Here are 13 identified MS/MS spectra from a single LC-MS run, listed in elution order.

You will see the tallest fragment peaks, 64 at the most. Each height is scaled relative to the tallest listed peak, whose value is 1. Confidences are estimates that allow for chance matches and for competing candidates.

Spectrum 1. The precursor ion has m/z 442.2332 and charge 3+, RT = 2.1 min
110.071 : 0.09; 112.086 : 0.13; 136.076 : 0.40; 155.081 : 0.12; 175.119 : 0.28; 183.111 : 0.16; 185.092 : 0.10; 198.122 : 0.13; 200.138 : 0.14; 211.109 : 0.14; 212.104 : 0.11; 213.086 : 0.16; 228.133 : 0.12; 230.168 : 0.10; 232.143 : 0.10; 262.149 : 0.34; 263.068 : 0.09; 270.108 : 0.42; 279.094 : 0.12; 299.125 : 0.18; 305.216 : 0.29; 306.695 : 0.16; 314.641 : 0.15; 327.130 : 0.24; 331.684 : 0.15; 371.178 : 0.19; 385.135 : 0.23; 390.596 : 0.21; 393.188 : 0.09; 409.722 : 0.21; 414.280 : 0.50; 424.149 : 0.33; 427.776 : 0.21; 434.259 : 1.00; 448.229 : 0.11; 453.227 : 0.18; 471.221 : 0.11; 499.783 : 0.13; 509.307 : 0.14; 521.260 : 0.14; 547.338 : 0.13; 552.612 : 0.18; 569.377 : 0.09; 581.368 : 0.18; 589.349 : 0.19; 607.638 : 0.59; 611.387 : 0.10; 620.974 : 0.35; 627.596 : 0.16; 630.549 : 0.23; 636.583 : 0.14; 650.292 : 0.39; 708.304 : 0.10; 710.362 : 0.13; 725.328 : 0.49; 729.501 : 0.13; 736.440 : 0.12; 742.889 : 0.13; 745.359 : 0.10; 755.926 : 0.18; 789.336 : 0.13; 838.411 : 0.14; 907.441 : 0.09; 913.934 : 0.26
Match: (+304.21)-ELQEQMSR - 99%
Precursor error: +0.0 ppm
Bonds covered: 7 of 7
Species: Homo sapiens
Ion assignments: 112.086 is immonium R-NH3; 175.119 is y1; 262.149 is y2; 305.216 is cleaved tag; 393.188 is y3; 434.259 is b1; 521.260 is y4; 547.338 is b2; 650.292 is y5

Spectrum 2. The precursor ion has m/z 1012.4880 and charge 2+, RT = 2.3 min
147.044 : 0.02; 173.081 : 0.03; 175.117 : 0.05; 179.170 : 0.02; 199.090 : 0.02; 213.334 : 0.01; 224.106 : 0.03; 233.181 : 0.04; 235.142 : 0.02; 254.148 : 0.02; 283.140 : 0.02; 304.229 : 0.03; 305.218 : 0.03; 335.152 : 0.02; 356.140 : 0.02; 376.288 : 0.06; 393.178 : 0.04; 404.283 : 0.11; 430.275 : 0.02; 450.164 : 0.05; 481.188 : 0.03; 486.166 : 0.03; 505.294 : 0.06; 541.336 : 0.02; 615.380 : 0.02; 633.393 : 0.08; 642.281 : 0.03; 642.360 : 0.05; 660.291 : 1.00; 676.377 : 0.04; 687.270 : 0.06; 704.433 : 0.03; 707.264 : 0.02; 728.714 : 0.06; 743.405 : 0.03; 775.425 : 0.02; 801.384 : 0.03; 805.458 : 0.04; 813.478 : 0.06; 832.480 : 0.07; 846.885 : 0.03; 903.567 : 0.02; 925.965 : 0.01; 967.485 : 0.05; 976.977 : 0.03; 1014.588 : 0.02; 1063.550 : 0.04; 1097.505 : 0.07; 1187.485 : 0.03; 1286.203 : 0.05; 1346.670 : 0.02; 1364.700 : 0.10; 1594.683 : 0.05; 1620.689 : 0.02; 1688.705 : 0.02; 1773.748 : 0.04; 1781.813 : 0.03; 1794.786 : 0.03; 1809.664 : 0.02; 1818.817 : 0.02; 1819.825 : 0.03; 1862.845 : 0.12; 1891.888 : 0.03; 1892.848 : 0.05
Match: (+304.21)-VTQAQVC(+57.02)GTDPESGDR - 90%
Precursor error: +0.7 ppm
Bonds covered: 6 of 15
Species: Homo sapiens
Ion assignments: 175.117 is y1; 376.288 is a1; 404.283 is b1; 615.380 is b3-H2O; 633.393 is b3; 642.281 is y6-H2O; 660.291 is y6; 704.433 is b4; 832.480 is b5; 1346.670 is b10-H2O; 1364.700 is b10; 1620.689 is y15

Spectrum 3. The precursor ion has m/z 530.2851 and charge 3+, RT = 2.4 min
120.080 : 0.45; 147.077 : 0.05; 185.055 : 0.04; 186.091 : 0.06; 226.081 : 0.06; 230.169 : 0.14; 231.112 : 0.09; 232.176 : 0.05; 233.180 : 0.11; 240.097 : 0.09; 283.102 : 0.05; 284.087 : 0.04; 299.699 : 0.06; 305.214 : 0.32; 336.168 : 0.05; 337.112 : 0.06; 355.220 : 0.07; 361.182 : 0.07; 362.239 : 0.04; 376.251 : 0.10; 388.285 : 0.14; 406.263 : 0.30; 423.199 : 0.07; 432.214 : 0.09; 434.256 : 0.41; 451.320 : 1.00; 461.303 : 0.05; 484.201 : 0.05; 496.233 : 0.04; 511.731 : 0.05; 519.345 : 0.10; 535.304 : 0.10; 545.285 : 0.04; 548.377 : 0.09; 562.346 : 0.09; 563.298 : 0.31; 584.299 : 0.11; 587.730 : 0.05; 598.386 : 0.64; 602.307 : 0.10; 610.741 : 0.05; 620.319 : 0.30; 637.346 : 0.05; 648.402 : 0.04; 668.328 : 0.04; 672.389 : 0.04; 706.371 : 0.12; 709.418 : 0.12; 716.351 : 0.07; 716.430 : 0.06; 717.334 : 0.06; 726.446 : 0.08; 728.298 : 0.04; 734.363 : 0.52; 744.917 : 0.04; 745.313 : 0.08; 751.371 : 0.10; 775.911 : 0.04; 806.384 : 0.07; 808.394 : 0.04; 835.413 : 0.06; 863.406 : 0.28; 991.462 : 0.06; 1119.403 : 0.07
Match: (+304.21)-EEGNEQFK(+304.21) - 99%
Precursor error: -3.5 ppm
Bonds covered: 7 of 7
Species: Homo sapiens
Ion assignments: 120.080 is immonium F; 299.699 is y2++; 305.214 is cleaved tag; 406.263 is a1; 434.256 is b1; 451.320 is y1; 535.304 is a2; 545.285 is b2-H2O; 563.298 is b2; 598.386 is y2; 602.307 is b3-H2O; 620.319 is b3; 706.371 is a4; 709.418 is y3-NH3; 716.351 is b4-H2O; 717.334 is b4-NH3; 726.446 is y3; 734.363 is b4; 835.413 is a5; 863.406 is b5; 991.462 is b6

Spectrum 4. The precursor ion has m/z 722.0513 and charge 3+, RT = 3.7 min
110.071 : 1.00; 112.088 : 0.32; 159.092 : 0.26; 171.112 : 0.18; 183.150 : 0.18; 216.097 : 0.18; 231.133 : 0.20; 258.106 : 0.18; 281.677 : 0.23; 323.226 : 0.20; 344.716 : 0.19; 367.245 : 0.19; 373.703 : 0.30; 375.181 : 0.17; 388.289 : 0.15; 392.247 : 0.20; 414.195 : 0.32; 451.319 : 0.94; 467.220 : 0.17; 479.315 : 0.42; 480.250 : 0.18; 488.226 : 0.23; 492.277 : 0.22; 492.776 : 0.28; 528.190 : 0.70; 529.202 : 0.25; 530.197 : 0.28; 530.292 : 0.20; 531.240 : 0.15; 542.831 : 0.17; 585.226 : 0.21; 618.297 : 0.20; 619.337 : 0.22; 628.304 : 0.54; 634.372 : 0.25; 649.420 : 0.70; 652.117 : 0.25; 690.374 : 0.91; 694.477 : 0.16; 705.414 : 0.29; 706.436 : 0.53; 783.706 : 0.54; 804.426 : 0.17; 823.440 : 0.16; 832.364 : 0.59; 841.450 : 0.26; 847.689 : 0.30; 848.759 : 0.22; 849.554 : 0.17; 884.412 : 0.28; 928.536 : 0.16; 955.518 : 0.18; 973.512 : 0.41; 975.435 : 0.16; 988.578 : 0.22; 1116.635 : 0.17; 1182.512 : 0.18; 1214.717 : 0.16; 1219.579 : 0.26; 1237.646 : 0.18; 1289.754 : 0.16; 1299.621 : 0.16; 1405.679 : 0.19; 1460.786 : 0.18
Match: (+304.21)-GEAGAPGEEDIQGPTK(+304.21) - 90%
Precursor error: +0.7 ppm
Bonds covered: 5 of 15
Species: Homo sapiens
Ion assignments: 344.716 is y4-H2O++; 451.319 is y1; 619.337 is b4; 649.420 is y3; 690.374 is b5; 706.436 is y4

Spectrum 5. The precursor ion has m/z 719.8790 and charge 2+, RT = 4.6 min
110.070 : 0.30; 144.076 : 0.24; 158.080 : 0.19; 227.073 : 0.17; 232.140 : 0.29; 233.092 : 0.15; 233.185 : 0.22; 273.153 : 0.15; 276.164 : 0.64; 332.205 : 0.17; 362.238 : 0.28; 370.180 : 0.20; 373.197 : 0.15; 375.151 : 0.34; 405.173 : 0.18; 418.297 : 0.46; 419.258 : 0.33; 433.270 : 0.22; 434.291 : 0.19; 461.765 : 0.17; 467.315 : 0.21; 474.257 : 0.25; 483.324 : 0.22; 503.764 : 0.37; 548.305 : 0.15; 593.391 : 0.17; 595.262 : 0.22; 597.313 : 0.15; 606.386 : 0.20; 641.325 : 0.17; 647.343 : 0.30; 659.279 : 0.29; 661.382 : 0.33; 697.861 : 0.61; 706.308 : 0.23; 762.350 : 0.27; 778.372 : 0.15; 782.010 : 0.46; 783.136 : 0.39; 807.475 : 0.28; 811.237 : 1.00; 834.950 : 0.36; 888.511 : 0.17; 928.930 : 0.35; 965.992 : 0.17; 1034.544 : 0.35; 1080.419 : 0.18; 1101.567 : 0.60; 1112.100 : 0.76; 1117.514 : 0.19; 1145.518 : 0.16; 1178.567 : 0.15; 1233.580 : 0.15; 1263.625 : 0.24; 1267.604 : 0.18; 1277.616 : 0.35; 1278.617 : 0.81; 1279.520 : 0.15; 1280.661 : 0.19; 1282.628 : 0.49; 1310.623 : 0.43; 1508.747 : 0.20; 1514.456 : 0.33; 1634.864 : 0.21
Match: (+304.21)-NELMLEETR - 90%
Precursor error: -1.6 ppm
Bonds covered: 6 of 8
Species: Homo sapiens
Ion assignments: 276.164 is y2; 419.258 is b1; 548.305 is b2; 647.343 is y5; 661.382 is b3; 778.372 is y6; 1034.544 is b6

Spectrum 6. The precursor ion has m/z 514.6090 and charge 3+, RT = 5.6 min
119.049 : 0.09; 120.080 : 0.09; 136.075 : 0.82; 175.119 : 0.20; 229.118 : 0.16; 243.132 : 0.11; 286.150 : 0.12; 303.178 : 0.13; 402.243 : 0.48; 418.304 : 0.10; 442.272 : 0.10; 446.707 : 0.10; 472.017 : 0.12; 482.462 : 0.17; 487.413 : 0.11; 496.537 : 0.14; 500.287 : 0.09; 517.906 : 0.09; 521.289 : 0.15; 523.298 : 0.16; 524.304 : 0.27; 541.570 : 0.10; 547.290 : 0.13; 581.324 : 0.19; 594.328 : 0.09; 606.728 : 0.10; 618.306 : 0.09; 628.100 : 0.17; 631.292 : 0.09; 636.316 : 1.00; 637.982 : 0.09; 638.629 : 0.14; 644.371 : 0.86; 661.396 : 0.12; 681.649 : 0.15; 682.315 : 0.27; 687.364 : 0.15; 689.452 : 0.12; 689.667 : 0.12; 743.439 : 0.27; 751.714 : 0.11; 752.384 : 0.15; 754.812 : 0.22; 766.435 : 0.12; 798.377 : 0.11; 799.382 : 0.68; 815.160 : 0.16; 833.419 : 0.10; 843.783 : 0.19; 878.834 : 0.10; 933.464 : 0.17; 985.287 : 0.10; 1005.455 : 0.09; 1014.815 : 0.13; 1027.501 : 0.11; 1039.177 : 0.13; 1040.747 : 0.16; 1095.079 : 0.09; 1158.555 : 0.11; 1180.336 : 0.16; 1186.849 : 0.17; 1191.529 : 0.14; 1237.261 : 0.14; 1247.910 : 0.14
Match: (+304.21)-SEDYVELVQR - 99%
Precursor error: -0.4 ppm
Bonds covered: 8 of 9
Species: Homo sapiens
Ion assignments: 136.075 is immonium Y; 175.119 is y1; 229.118 is VE internal; 243.132 is EL internal; 286.150 is y2-NH3; 303.178 is y2; 402.243 is y3; 521.289 is b2; 618.306 is b3-H2O; 636.316 is b3; 644.371 is y5; 743.439 is y6; 799.382 is b4; 1027.501 is b6

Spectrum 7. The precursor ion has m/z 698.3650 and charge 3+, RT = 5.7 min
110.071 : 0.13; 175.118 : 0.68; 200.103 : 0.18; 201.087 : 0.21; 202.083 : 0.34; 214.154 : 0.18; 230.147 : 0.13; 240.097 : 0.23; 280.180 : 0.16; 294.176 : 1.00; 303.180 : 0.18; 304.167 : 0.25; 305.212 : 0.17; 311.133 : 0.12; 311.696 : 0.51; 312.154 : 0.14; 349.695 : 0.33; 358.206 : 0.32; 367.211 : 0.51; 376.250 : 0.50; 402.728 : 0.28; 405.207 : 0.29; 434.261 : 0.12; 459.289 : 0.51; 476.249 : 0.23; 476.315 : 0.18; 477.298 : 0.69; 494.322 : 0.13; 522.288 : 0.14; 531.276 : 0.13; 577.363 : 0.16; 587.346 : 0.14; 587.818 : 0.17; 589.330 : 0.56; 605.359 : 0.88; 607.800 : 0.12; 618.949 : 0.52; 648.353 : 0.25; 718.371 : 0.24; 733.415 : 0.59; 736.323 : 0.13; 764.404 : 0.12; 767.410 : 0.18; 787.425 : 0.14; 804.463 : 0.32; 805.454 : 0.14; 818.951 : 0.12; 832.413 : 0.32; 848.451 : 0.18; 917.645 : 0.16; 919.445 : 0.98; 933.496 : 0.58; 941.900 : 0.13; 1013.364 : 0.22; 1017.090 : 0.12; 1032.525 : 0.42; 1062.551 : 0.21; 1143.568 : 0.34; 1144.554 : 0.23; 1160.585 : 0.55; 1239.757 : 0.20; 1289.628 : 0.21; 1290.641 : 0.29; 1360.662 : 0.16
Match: (+304.21)-ATQQAEQLSNELATER - 99%
Precursor error: +0.5 ppm
Bonds covered: 14 of 15
Species: Homo sapiens
Ion assignments: 175.118 is y1; 200.103 is QA internal; 201.087 is AE internal; 202.083 is SN internal; 305.212 is cleaved tag; 376.250 is b1; 405.207 is y3; 459.289 is b2-H2O; 476.249 is y4; 477.298 is b2; 577.363 is a3; 587.346 is b3-H2O; 589.330 is y5; 605.359 is b3; 718.371 is y6; 733.415 is b4; 787.425 is b5-NH3; 832.413 is y7; 919.445 is y8; 933.496 is b6; 1032.525 is y9; 1143.568 is y10-NH3; 1160.585 is y10; 1289.628 is y11; 1290.641 is y11 isotope; 1360.662 is y12

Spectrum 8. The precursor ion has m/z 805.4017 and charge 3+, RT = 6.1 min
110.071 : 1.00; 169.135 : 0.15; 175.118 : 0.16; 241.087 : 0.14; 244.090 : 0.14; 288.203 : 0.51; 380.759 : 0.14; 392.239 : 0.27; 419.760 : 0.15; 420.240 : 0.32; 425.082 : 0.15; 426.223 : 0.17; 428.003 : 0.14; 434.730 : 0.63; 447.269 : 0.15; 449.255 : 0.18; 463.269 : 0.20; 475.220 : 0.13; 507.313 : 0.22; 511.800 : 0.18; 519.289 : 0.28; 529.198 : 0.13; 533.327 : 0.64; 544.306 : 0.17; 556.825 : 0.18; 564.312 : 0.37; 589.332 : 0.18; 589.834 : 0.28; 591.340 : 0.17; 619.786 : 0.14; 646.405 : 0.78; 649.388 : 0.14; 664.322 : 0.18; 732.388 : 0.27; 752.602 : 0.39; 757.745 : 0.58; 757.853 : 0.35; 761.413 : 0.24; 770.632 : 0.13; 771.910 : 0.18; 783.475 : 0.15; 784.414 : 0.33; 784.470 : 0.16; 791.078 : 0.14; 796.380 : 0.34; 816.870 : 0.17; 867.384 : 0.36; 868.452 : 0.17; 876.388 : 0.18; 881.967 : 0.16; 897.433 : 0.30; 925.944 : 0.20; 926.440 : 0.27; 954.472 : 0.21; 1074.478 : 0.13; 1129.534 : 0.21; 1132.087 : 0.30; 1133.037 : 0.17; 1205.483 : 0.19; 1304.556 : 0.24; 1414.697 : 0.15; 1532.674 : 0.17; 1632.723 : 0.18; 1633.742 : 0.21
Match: (+304.21)-DLIHTGVANDHEEDFELR - 90%
Precursor error: -0.1 ppm
Bonds covered: 8 of 17
Species: Homo sapiens
Ion assignments: 110.071 is immonium H; 175.118 is y1; 288.203 is y2; 392.239 is b4++; 420.240 is b1; 511.800 is b7-H2O++; 533.327 is b2; 564.312 is y4; 646.405 is b3; 783.475 is b4; 876.388 is y15-NH3++; 925.944 is b14++; 926.440 is b14++ isotope; 1074.478 is y8

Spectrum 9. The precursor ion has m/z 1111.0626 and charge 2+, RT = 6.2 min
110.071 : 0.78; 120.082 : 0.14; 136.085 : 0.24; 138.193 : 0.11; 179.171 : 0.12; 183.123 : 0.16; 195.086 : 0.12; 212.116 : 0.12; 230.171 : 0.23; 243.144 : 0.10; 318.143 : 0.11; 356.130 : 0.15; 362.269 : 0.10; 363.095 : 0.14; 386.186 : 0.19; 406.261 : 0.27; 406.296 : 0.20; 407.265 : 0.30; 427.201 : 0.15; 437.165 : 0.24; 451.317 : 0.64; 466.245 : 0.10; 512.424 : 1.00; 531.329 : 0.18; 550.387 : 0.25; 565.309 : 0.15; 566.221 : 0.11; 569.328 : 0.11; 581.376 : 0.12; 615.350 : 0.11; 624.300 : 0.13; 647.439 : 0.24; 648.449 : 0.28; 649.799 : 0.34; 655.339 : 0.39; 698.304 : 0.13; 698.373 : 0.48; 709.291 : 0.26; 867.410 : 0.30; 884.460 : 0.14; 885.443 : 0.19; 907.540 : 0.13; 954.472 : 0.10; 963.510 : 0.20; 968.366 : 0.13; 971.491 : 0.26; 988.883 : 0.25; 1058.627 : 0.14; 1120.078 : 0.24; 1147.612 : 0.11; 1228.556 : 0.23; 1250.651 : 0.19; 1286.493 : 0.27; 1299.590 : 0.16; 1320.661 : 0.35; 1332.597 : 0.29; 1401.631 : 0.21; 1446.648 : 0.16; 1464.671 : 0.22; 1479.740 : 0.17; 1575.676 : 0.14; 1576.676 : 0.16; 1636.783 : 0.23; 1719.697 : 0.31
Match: (+304.21)-TYEWSSEEEEPVK(+304.21) - 99%
Precursor error: +1.0 ppm
Bonds covered: 8 of 12
Species: Homo sapiens
Ion assignments: 406.261 is b1; 451.317 is y1; 550.387 is y2; 569.328 is b2; 647.439 is y3; 698.373 is b3; 884.460 is b4; 971.491 is b5; 1250.651 is y8; 1320.661 is y9-NH3

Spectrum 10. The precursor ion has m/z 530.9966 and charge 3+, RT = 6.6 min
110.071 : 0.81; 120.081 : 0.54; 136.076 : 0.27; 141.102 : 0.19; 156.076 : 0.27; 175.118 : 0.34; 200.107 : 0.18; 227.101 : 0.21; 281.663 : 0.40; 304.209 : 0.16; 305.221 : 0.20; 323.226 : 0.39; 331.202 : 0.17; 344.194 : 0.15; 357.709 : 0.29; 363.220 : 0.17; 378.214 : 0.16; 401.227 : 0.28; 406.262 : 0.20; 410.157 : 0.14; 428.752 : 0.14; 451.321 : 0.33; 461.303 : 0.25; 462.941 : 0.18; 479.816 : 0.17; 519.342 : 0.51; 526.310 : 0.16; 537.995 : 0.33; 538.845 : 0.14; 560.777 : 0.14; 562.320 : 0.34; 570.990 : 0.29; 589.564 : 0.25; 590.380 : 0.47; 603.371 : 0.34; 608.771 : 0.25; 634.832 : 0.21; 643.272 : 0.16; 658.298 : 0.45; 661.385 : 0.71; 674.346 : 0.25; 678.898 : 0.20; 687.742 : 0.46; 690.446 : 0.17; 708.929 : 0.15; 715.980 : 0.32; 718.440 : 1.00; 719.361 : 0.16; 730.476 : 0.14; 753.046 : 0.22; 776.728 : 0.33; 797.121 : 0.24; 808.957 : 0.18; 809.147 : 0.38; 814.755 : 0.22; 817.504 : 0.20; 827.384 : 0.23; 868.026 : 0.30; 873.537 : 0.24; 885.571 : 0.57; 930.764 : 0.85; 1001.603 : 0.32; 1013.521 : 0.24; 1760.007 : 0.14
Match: (+304.21)-TIAQVLVHLHR - 99%
Precursor error: -0.7 ppm
Bonds covered: 8 of 10
Species: Homo sapiens
Ion assignments: 110.071 is immonium H; 175.118 is y1; 281.663 is y4++; 406.262 is b1; 428.752 is y7-NH3++; 519.342 is b2; 562.320 is y4; 590.380 is b3; 661.385 is y5; 690.446 is a4; 708.929 is b10++; 718.440 is b4; 817.504 is b5; 873.537 is y7; 1001.603 is y8

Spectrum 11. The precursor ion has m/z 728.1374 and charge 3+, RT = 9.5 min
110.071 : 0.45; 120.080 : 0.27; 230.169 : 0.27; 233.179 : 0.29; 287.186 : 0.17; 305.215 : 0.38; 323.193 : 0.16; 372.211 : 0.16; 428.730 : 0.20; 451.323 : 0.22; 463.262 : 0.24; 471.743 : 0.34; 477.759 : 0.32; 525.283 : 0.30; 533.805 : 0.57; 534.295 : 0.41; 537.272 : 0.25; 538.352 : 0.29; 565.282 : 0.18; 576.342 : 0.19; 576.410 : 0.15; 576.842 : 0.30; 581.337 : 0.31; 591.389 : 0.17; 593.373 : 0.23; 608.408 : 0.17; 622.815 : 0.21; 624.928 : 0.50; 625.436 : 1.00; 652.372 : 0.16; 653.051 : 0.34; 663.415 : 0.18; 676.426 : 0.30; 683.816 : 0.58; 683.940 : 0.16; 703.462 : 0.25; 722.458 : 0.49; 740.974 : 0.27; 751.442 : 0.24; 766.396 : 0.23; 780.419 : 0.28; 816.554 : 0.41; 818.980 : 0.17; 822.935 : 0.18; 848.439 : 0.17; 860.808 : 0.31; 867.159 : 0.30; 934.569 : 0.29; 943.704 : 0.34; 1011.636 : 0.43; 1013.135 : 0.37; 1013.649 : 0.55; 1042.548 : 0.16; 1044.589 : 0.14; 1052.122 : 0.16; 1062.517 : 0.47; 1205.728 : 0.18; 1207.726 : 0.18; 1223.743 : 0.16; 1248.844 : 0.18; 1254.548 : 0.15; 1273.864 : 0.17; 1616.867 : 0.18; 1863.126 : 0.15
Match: (+304.21)-TLALIK(+304.21)PDAISK(+304.21) - 90%
Precursor error: -0.7 ppm
Bonds covered: 5 of 11
Species: Homo sapiens
Ion assignments: 305.215 is cleaved tag; 451.323 is y1; 538.352 is y2; 624.928 is b6++; 683.940 is y7++; 703.462 is b4; 722.458 is parent-NH3+++; 816.554 is b5; 934.569 is y6; 1248.844 is b6

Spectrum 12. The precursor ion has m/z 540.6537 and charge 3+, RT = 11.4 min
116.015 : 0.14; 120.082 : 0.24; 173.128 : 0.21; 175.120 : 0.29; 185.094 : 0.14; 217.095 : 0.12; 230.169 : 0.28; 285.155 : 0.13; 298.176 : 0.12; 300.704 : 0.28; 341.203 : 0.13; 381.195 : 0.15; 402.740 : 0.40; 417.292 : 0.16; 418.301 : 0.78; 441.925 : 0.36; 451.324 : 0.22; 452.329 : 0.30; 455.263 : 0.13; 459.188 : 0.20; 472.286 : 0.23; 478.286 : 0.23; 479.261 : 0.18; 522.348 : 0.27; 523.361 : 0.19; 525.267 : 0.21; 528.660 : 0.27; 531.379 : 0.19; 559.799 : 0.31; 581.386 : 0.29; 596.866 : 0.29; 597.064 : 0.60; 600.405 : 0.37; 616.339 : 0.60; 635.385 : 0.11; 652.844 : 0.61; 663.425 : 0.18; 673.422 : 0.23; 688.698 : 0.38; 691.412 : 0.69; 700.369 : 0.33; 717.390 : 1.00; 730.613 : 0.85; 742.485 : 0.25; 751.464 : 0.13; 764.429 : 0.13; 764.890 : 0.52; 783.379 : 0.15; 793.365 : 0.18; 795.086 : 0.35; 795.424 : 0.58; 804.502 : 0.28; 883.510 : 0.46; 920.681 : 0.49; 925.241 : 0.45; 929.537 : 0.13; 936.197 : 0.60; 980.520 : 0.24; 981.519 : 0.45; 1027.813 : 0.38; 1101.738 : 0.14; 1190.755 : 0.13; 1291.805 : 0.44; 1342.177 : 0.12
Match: (+304.21)-LIC(+57.02)LVTGSPSIR - 99%
Precursor error: -0.5 ppm
Bonds covered: 8 of 11
Species: Homo sapiens
Ion assignments: 175.120 is y1; 298.176 is PSI internal; 418.301 is b1; 455.263 is y4-NH3; 472.286 is y4; 531.379 is b2; 616.339 is y6; 663.425 is a3; 691.412 is b3; 700.369 is y7-NH3; 717.390 is y7; 804.502 is b4; 929.537 is y9

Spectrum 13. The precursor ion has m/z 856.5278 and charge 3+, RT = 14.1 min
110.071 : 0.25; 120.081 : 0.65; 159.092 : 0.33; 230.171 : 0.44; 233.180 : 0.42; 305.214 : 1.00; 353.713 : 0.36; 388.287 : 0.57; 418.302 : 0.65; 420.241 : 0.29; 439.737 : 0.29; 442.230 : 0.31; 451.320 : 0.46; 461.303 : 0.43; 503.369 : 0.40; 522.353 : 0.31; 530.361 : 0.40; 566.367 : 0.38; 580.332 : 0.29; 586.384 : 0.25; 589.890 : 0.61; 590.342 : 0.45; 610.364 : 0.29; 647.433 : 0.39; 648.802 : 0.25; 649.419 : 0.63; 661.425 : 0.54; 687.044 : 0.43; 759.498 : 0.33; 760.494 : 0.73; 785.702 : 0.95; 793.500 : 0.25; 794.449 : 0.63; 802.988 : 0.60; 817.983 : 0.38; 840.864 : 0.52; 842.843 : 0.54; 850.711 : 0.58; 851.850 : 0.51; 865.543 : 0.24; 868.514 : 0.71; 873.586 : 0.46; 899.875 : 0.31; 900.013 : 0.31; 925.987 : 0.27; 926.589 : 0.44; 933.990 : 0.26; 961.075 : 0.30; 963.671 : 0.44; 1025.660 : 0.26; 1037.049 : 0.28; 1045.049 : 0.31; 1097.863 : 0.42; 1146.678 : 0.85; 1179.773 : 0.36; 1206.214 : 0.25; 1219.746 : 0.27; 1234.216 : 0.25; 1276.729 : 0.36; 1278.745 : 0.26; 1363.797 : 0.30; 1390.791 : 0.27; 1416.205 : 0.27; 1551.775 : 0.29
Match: (+304.21)-LLEVLSGEMLPK(+304.21)PTK(+304.21) - 90%
Precursor error: +1.0 ppm
Bonds covered: 6 of 14
Species: Homo sapiens
Ion assignments: 305.214 is cleaved tag; 418.302 is b1; 451.320 is y1; 589.890 is y5++; 649.419 is y3; 759.498 is b4; 1276.729 is b9

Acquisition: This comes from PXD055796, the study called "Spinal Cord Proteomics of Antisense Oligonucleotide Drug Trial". Species of origin: Homo sapiens. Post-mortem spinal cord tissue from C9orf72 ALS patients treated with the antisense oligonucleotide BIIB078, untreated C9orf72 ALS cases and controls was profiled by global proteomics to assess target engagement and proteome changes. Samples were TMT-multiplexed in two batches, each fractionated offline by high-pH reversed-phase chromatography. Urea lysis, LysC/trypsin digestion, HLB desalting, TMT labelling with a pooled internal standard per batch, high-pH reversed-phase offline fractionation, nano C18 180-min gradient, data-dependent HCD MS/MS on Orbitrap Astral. Enzyme used for proteolysis: trypsin. Recorded with HCD fragmentation (instrument: Orbitrap Astral).